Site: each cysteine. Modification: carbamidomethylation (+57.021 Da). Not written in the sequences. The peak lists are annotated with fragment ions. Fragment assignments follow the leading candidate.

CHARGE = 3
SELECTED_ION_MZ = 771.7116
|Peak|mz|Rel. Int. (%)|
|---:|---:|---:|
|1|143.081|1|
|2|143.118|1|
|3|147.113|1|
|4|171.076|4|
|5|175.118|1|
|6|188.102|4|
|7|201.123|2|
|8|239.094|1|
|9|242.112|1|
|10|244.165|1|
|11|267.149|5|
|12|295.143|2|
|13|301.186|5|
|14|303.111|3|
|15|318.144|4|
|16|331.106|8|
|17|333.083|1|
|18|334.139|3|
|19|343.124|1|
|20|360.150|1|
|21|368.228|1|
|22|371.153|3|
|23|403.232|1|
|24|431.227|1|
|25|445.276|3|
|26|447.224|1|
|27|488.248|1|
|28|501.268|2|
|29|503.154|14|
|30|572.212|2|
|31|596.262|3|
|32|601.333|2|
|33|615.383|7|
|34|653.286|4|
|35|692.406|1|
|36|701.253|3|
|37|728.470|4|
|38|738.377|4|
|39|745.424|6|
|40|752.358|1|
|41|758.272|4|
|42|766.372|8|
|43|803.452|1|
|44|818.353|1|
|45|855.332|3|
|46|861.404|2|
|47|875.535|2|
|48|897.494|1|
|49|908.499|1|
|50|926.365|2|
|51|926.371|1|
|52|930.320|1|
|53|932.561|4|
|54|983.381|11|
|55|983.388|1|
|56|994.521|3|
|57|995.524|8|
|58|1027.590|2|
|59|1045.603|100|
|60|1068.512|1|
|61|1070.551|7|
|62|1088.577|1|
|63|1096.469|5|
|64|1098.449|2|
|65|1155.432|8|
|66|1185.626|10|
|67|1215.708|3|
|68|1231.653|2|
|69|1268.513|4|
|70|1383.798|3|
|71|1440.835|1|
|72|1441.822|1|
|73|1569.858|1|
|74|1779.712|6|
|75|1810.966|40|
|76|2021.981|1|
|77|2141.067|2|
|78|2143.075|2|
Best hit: no confident match

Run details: Derived from Homo sapiens. Conditions of this sample: material: kidney glomeruli (laser-microdissected, FFPE biopsy); clinical group: membranous nephropathy. The proteins were cleaved with trypsin. For these measurements the instrument was Q Exactive.